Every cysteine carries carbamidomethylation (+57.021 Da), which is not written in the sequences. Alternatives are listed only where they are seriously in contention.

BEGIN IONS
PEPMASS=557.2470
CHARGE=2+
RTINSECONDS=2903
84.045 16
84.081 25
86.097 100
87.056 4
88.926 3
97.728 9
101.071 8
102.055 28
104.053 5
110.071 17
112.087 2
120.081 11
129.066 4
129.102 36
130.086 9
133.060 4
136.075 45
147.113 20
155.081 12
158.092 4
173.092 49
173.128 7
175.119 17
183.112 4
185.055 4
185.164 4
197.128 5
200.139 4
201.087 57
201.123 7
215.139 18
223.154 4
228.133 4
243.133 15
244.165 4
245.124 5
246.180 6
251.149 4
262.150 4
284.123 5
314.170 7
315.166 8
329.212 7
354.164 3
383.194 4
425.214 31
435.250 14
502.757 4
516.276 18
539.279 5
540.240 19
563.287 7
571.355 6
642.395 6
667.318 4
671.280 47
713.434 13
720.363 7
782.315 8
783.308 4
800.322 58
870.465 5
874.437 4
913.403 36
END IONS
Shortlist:
* AEIEMDYSR [confident]
Formula: C46H72N12O18S
Calculated monoisotopic mass: 1112.4808 Da
Cleavages seen: 7 of 8
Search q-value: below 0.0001
Organism: Mus musculus
Observed mass: 1112.479 Da
Annotation: 175.12 = y1, 262.15 = y2, 425.21 = y3, 540.24 = y4, 671.28 = y5, 800.32 = y6, 913.40 = y7, 201.09 = b2, 314.17 = b3, 158.09 = y1-NH3, 245.12 = y2-NH3, 782.32 = y6-H2O, 173.09 = a2, 215.14 = internal EI-CO, 243.13 = internal EI, 84.05 = E-H2O immonium, 86.10 = L/I immonium, 102.06 = E immonium, 104.05 = M immonium, 112.09 = R-NH3 immonium, 136.08 = Y immonium

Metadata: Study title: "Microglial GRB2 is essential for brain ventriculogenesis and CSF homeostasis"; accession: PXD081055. Sample: Mus musculus. Experimental condition: material: whole brain; genotype: microglia-specific Grb2 knockout (Cx3cr1-Cre Grb2 fl/fl); health: hydrocephalus. Proteolytic enzyme: trypsin. Peptides were fragmented with HCD and the spectra were recorded on Q Exactive Plus.